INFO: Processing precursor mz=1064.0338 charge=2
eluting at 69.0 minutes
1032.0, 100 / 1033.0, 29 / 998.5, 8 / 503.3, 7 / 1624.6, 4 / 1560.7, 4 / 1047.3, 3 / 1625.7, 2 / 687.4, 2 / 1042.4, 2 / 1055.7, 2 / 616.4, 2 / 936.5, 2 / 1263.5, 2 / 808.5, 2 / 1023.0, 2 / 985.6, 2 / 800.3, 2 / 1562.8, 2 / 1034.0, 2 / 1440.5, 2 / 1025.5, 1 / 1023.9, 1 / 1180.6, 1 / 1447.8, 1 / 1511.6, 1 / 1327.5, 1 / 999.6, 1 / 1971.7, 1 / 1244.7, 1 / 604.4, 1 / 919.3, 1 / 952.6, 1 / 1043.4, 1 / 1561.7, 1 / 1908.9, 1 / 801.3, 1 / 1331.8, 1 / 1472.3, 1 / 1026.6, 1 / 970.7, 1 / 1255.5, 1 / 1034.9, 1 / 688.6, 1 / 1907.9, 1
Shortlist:
#1 [TMT6plex]-TGDIALM[Oxidation]DEQGFC[Nethylmaleimide]K[TMT6plex] [0.90]
PTMs: a TMT 6/10/11-plex tag on the N-terminus, oxidation on M7, N-ethylmaleimide on C13 and a TMT 6/10/11-plex tag on K14
Calculated monoisotopic mass: 2126.0430 Da
Intensity explained: 8%
Protein's organism: Mus musculus
Precursor neutral mass: 2126.053 Da
Residues the ladder does not order: T1-D3, L6-E9, G11-F12, C13-K14
Identified fragments: b3 503.3 | b5 687.4 | b4 616.4 | y5 936.5 | y4 808.5 | y2 604.4

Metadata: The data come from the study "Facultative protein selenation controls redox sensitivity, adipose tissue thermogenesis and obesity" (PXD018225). Origin (species): Mus musculus. Protease for the digest: trypsin. Mass spectrometer LTQ Orbitrap Velos, fragmentation CID. MS2 resolution: low (0.5 m/z tolerance).